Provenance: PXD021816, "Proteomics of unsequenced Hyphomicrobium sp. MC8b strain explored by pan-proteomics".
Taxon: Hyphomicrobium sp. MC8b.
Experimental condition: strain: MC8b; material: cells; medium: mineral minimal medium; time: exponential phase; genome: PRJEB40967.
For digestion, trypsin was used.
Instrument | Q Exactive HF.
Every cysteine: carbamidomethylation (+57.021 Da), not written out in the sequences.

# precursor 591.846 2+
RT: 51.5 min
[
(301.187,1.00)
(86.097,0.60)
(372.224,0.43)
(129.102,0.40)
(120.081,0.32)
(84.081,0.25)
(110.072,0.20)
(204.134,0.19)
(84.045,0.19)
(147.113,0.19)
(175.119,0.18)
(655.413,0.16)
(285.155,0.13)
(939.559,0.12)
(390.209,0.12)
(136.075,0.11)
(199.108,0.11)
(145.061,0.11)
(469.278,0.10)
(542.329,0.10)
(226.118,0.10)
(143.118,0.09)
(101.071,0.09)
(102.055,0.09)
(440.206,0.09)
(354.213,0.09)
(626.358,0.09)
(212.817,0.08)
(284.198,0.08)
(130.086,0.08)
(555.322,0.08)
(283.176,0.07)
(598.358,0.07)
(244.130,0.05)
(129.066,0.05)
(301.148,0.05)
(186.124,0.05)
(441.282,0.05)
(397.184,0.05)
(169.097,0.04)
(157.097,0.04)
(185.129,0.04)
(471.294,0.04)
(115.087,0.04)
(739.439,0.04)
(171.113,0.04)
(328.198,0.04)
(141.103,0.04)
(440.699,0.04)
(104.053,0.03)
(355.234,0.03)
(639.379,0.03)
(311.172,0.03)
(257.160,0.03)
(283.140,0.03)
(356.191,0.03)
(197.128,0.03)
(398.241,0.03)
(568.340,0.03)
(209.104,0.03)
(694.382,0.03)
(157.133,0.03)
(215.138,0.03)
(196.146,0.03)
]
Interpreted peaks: {"imm. K-17": 84.081, "imm. L/I": 86.097, "y1-18": 129.102, "y1-17": 130.086, "int(AP-28)": 141.103, "int(GI-28)": 143.118, "b2": 145.061, "y1": 147.113, "int(GV)": 157.097, "int(LA-28)": 157.133, "int(AP)": 169.097, "int(GI)": 171.113, "int(LA)": 185.129, "y2-18": 186.124, "y2": 204.134, "b3-18": 226.118, "b3": 244.130, "b4-18": 283.140, "y3-18": 283.176, "int(GIL)": 284.198, "int(GGGI)": 285.155, "b4": 301.148, "y3": 301.187, "y4-18": 354.213, "int(GILA)": 355.234, "y4": 372.224, "b6-18": 397.184, "y5": 471.294, "y6": 542.329, "y7": 655.413, "b9-18": 694.382, "y11": 939.559}
Peptide: SGVGGGILAVAPGK
Confidence: 99%
Also possible: n/a
Calculated monoisotopic mass: 1181.6768 Da | Matched intensity: 65% | Backbone bonds with an ion: 10 of 13 | Source protein: Glutaminase (glsA, A0A1I7NIR8) | Order not shown by the fragments: S1-G2, G5-I7